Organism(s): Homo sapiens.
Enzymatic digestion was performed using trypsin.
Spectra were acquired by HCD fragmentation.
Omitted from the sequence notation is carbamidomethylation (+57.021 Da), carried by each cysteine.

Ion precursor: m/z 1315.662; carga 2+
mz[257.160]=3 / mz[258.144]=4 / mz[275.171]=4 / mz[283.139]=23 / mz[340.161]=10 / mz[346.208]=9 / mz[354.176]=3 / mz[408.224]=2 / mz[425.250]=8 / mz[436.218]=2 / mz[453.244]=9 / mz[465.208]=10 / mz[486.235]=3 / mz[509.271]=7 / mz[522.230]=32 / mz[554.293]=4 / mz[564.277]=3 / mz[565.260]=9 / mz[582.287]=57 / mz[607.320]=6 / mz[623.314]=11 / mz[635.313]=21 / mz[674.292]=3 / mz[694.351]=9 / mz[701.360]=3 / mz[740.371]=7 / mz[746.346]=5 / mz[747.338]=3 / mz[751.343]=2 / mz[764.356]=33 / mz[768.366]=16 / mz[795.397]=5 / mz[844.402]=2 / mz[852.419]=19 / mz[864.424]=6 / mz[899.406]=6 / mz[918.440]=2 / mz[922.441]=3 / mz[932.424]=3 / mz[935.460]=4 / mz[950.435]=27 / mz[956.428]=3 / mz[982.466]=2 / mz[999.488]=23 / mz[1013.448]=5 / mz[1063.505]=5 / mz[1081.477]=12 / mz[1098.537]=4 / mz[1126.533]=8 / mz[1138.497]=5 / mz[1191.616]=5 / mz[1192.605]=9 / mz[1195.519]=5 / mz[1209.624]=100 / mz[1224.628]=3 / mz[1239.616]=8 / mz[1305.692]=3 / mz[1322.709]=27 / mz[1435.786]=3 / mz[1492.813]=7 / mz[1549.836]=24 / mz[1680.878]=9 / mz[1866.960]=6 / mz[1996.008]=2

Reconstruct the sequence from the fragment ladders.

The precursor ion (m/z 1315.662, charge 2+) has a neutral mass of 2629.309 Da.

Reading from the C-terminal end, the y series starts at water plus a proton (19.018):
y2 275.171: +256.153 = a mass that would fit K + Q
y3 346.208: +71.037 = A
y4 509.271: +163.063 = Y
y5 623.314: +114.043 = N
y6 694.351: +71.037 = A
y7 795.397: +101.046 = T
y8 852.419: +57.022 = G
y9 999.488: +147.069 = F
y11 1209.624: +210.136 = a mass that would fit L/I + P
y12 1322.709: +113.085 = L/I
y13 1435.786: +113.077 = L/I
y14 1492.813: +57.027 = G
y15 1549.836: +57.023 = G
y16 1680.878: +131.042 = M
y17 1866.960: +186.082 = W
y18 1996.008: +129.048 = E
From the last y ion to the whole peptide (MH+): 634.31 = an unread stretch

The b ladder begins at 1.007 (a proton) and is read from the N-terminus:
b? 465.208: +464.201 = an unread stretch
b? 522.230: +57.022 = G
b? 635.313: +113.083 = L/I
b? 764.356: +129.043 = E
b? 950.435: +186.079 = W
b? 1081.477: +131.042 = M
b? 1138.497: +57.020 = G
b? 1195.519: +57.022 = G

The steps fix (464.201 Da)GLEWMGGLL(210.136 Da)FGTANYA(256.153 Da), where a mass stands for residues that they leave open. Mass does not tell L from I, so L stands for either.

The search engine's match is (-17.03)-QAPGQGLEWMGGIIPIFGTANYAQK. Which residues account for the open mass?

464.201 Da is (-17.03)-QAPGQ, whose residues add up to 464.202.
210.136 Da is PI, whose residues add up to 210.137.
256.153 Da is QK, whose residues add up to 256.154.
Total: 2629.300 Da calculated, 2629.309 Da from the precursor.

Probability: 0.99
Assignments: {"257.160": "y2-18", "258.144": "y2-17", "275.171": "y2", "283.139": "int. PGQ", "340.161": "int. PGQG", "346.208": "y3", "354.176": "int. APGQ", "453.244": "int. PGQGL", "465.208": "b5", "486.235": "int. GLEW", "509.271": "y4", "522.230": "b6", "582.287": "int. PGQGLE", "607.320": "a7", "623.314": "y5", "635.313": "b7", "694.351": "y6", "746.346": "b8-18", "764.356": "b8", "795.397": "y7", "852.419": "y8", "922.441": "a9", "932.424": "b9-18", "950.435": "b9", "982.466": "y9-17", "999.488": "y9", "1081.477": "b10", "1138.497": "b11", "1191.616": "y11-18", "1192.605": "y11-17", "1195.519": "b12", "1209.624": "y11", "1224.628": "y23^2", "1305.692": "y12-17", "1322.709": "y12", "1435.786": "y13", "1492.813": "y14", "1549.836": "y15", "1680.878": "y16", "1866.960": "y17", "1996.008": "y18"}